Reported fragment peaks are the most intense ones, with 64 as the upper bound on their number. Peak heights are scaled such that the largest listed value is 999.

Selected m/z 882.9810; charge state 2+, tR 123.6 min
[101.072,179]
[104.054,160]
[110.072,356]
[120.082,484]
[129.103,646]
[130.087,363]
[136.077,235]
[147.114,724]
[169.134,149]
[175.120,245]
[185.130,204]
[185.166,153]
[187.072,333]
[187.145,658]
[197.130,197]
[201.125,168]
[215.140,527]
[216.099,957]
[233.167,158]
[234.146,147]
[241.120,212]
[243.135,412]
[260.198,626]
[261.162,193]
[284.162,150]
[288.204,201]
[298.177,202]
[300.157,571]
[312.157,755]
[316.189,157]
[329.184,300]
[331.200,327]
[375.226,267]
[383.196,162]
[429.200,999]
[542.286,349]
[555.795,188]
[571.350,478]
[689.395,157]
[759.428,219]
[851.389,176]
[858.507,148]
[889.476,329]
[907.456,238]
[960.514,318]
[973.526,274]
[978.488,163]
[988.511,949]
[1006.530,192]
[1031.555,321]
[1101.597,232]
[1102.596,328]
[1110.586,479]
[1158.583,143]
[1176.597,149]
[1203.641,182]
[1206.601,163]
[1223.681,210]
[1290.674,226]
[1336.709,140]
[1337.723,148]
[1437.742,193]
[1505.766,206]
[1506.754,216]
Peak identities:
147.114 → y1 +K
260.198 → y2 +I
375.226 → y3 +D
571.350 → y5 +PV
759.428 → y7 +ST
973.526 → y9 +DV
1110.586 → y10 +H
555.795 → y10^2
1223.681 → y11 +I
187.072 → b2 +DA
300.157 → b3 +L
429.200 → b4 +E
542.286 → b5 +I
907.456 → b8 +IHD
1006.530 → b9 +V
1505.766 → b14
129.103 → y1-18
130.087 → y1-17
988.511 → b9-18
1176.597 → b11-18
169.134 → int. PV-28
185.130 → int. AL
197.130 → int. PV
215.140 → int. LE-28
243.135 → int. LE
298.177 → int. TPV
312.157 → int. PVD
110.072 → immonium H
Match: DALEIIHDVSTPVDIK (0.99)
Modified residues: none; Theoretical neutral mass: 1763.9305 Da; Mass error: +9.6 ppm; Cleavages seen: 12 of 15; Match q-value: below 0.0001

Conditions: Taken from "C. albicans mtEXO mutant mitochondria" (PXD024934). organism=Candida albicans. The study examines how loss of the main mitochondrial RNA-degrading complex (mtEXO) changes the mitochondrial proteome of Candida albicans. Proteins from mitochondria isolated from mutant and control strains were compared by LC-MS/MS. The sample: material: isolated mitochondria; extract: FASP trypsin digest. enzyme=trypsin. MS2 spectra: HCD, acquired on LTQ Orbitrap Elite.